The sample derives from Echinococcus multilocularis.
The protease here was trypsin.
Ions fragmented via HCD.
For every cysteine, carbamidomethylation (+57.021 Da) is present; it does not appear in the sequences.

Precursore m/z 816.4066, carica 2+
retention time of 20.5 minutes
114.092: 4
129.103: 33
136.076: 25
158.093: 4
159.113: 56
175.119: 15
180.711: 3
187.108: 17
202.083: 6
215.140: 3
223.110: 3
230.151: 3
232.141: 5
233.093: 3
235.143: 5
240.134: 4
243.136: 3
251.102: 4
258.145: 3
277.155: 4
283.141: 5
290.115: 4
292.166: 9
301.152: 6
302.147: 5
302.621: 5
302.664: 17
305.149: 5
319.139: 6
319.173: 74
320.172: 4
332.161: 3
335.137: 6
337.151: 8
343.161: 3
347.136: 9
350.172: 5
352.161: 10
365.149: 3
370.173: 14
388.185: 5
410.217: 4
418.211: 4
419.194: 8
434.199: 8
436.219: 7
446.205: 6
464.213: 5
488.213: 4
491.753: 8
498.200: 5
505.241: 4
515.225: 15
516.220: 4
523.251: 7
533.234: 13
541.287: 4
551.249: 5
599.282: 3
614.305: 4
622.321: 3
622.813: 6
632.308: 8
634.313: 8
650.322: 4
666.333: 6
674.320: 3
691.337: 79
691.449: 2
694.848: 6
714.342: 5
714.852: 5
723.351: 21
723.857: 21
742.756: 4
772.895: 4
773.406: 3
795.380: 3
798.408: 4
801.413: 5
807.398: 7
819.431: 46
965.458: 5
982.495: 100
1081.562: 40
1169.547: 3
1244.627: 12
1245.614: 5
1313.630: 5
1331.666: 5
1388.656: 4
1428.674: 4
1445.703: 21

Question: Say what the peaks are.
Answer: [(175.119, "y1 +R"), (232.141, "y2 +G"), (319.173, "y3 +S"), (434.199, "y4 +D"), (634.313, "y6 +TV"), (691.337, "y7 +G"), (819.431, "y8 +K"), (410.217, "y8^2"), (982.495, "y9 +Y"), (491.753, "y9^2"), (1081.562, "y10 +V"), (541.287, "y10^2"), (1244.627, "y11 +Y"), (622.813, "y11^2"), (1331.666, "y12 +S"), (666.333, "y12^2"), (694.848, "y13^2 +G"), (1445.703, "y14 +G"), (723.351, "y14^2"), (772.895, "y15^2 +V"), (187.108, "b2 +SV"), (301.152, "b4 +GG"), (388.185, "b5 +S"), (551.249, "b6 +Y"), (650.322, "b7 +V"), (1313.630, "b13"), (158.093, "y1-NH3"), (302.147, "y3-NH3"), (674.320, "y7-NH3"), (801.413, "y8-H2O"), (965.458, "y9-NH3"), (614.305, "y11-NH3^2"), (1428.674, "y14-NH3"), (714.342, "y14-H2O^2"), (714.852, "y14-NH3^2"), (283.141, "b4-H2O"), (370.173, "b5-H2O"), (533.234, "b6-H2O"), (632.308, "b7-H2O"), (795.380, "b8-H2O"), (159.113, "a2"), (523.251, "a6"), (622.321, "a7"), (807.398, "prec-H2O^2"), (202.083, "int GGS"), (223.110, "int SY-CO"), (233.093, "int SY-H2O"), (240.134, "int GTV-H2O"), (251.102, "int SY"), (258.145, "int GTV"), (292.166, "int YK"), (332.161, "int SYV-H2O"), (350.172, "int SYV"), (136.076, "imm(Y)"), (723.857, "y14^2 iso1")]

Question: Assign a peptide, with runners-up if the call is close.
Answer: SVGGSYVYKGTVDSGR
Certainty: firm
Alternative assignments: none

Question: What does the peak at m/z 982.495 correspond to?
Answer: It is y9 at m/z 982.495: the last 9 residues (YKGTVDSGR), charge 1+.

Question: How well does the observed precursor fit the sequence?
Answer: Expected m/z 816.4048; deviation +2.2 ppm.

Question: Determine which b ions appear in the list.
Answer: b2, b4, b5, b6, b7 and b13.